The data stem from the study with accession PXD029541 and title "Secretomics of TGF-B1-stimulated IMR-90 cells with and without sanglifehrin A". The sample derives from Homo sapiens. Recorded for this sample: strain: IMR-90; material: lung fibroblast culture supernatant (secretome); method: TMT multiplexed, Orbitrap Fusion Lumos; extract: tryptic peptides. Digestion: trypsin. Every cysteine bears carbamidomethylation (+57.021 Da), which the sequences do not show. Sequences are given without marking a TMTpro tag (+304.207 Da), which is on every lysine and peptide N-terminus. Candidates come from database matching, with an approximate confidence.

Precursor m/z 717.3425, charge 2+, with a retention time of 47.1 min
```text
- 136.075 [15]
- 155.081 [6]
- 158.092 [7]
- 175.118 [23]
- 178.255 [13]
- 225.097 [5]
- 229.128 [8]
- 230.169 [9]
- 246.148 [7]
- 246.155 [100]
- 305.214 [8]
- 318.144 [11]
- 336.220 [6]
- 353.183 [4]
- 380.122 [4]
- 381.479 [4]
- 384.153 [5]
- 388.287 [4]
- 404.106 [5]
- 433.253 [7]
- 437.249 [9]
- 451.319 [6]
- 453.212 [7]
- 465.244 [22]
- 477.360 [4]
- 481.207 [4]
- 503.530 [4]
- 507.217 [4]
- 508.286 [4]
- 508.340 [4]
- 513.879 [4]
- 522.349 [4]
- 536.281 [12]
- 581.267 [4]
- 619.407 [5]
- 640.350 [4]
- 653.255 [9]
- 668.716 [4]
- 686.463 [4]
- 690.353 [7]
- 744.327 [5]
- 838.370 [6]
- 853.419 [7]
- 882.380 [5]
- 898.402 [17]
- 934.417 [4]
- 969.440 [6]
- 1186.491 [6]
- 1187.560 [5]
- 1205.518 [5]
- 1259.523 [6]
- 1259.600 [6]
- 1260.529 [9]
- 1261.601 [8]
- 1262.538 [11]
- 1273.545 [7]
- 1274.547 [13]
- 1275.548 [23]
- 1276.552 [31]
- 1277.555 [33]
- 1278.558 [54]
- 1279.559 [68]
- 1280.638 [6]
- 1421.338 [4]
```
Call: CAPGYYGDAR, 0.99
Explained intensity: 39% | Backbone bonds with an ion: 6 of 9 | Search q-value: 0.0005 | Protein match: Laminin subunit alpha-4 (LAMA4, Q16363) | Position in protein: 224-233 | Organism: Homo sapiens | Precursor neutral mass: 1432.670 Da | Residues the ladder does not order: P3-G4, Y6-D8
Ions assigned: 175.118 (y1 +R), 246.155 (y2 +A), 581.267 (y5 +YGD), 744.327 (y6 +Y), 898.402 (y8 +PG), 969.440 (y9 +A), 465.244 (b1 +C), 536.281 (b2 +A), 690.353 (b4 +PG), 853.419 (b5 +Y), 158.092 (y1-NH3), 229.128 (y2-NH3), 437.249 (a1), 508.286 (a2), 318.144 (int(PGY)), 384.153 (int(GYY)), 481.207 (int(PGYY)), 653.255 (int(PGYYGD)), 136.075 (imm Y), 305.214 (tag ion)